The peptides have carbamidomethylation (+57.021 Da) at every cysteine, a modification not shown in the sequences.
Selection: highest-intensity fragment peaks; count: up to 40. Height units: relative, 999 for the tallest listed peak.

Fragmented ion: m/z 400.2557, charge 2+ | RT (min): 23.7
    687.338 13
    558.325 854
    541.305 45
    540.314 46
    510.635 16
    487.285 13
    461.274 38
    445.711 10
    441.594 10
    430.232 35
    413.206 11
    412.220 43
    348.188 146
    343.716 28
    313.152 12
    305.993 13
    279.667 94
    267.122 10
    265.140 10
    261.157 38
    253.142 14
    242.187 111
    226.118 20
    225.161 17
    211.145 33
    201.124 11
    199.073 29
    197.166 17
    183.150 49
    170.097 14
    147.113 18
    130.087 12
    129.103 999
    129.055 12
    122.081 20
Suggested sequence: LKPLSNK
Posterior probability: 99%
Molecular formula: C36H66N10O10; Theoretical neutral mass: 798.4963 Da; Matched intensity: 90%; Neutral mass: 798.497 Da
Peak identities:
129.103  y1-H2O
130.087  y1-NH3
147.113  y1
183.150  int. PL-CO
201.124  int. LS
211.145  int. PL
225.161  b2-NH3
242.187  b2
261.157  y2
279.667  y5^2
343.716  y6^2
348.188  y3
412.220  int. PLSN
461.274  y4
540.314  y5-H2O
541.305  y5-NH3
558.325  y5

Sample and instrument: The origin of the sample is Homo sapiens. Protein digestion was performed with trypsin. Peptide fragmentation: HCD.